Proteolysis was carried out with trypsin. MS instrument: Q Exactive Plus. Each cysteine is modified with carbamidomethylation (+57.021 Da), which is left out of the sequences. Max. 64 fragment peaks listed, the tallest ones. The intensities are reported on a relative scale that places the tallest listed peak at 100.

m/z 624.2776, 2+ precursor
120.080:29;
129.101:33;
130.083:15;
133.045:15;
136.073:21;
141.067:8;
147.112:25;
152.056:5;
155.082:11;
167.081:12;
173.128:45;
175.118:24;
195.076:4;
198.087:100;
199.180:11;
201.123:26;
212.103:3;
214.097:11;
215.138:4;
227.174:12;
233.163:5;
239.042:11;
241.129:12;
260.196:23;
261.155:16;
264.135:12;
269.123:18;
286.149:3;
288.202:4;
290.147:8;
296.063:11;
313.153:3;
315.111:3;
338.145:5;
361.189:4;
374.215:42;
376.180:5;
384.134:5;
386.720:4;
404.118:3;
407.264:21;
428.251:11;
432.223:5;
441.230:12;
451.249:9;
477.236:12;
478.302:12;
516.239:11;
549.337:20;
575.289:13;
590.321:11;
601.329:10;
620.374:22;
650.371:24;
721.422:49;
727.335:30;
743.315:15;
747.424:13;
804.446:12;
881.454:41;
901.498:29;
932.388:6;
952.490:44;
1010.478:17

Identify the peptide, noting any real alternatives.
S(ph)AGACTAAAFLK (0.99)

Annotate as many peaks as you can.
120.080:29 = Imm-F;
129.101:33 = y1-H2O;
130.083:15 = ?;
133.045:15 = ?;
136.073:21 = ?;
141.067:8 = b2-H3PO4;
147.112:25 = y1;
152.056:5 = ?;
155.082:11 = ?;
167.081:12 = ?;
173.128:45 = ?;
175.118:24 = ?;
195.076:4 = ?;
198.087:100 = b3-H3PO4;
199.180:11 = ?;
201.123:26 = ?;
212.103:3 = ?;
214.097:11 = ?;
215.138:4 = ?;
227.174:12 = ?;
233.163:5 = ?;
239.042:11 = b2;
241.129:12 = ?;
260.196:23 = y2;
261.155:16 = ?;
264.135:12 = ?;
269.123:18 = b4-H3PO4;
286.149:3 = ?;
288.202:4 = ?;
290.147:8 = internal-AAF;
296.063:11 = b3;
313.153:3 = ?;
315.111:3 = ?;
338.145:5 = ?;
361.189:4 = ?;
374.215:42 = ?;
376.180:5 = ?;
384.134:5 = ?;
386.720:4 = ?;
404.118:3 = ?;
407.264:21 = y3;
428.251:11 = ?;
432.223:5 = y8-H2O²⁺;
441.230:12 = y8²⁺;
451.249:9 = ?;
477.236:12 = ?;
478.302:12 = y4;
516.239:11 = ?;
549.337:20 = y5;
575.289:13 = precursor-H3PO4²⁺;
590.321:11 = ?;
601.329:10 = ?;
620.374:22 = y6;
650.371:24 = ?;
721.422:49 = y7;
727.335:30 = ?;
743.315:15 = b9-H3PO4;
747.424:13 = ?;
804.446:12 = ?;
881.454:41 = y8;
901.498:29 = ?;
932.388:6 = ?;
952.490:44 = y9;
1010.478:17 = ?

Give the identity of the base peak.
The ion at m/z 198.087 is b3-H3PO4, corresponding to the first 3 residues (SAG), charge 1+ after loss of phosphoric acid.

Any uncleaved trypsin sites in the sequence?
The peptide contains none.